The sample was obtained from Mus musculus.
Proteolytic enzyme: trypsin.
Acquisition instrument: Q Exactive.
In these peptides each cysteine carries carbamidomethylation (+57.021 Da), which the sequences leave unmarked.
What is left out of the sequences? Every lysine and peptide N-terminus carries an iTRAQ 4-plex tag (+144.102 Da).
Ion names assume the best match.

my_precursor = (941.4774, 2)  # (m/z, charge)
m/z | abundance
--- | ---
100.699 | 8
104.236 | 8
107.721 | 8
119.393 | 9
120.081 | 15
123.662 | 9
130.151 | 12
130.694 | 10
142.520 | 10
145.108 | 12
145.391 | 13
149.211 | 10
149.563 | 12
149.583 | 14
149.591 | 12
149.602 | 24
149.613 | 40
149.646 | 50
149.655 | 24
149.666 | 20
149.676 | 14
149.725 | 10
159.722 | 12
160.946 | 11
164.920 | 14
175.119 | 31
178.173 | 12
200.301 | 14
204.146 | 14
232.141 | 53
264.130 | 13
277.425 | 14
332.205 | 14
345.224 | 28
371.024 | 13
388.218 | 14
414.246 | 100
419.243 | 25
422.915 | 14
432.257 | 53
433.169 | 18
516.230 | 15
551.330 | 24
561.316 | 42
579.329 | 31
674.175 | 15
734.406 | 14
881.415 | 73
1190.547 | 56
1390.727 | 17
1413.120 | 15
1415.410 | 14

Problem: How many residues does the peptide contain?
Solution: Peptide length = 15 residues.

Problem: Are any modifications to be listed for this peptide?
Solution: None.

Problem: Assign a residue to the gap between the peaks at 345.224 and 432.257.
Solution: The spacing comes out at 87.033. That corresponds to serine (S), residue mass 87.032.

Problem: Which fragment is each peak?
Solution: {"y1 +R": 175.119, "y3 +LM": 419.243, "y7": 881.415, "y10 +PPD": 1190.547, "b1 +S": 232.141, "b2 +I": 345.224, "b3 +S": 432.257, "b4 +F": 579.329, "b3-18": 414.246, "b4-18": 561.316, "a1": 204.146, "a4": 551.330, "F immonium": 120.081, "tag ion": 145.108}

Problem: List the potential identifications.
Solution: SISFIPPDGEFELMR - secure, 99%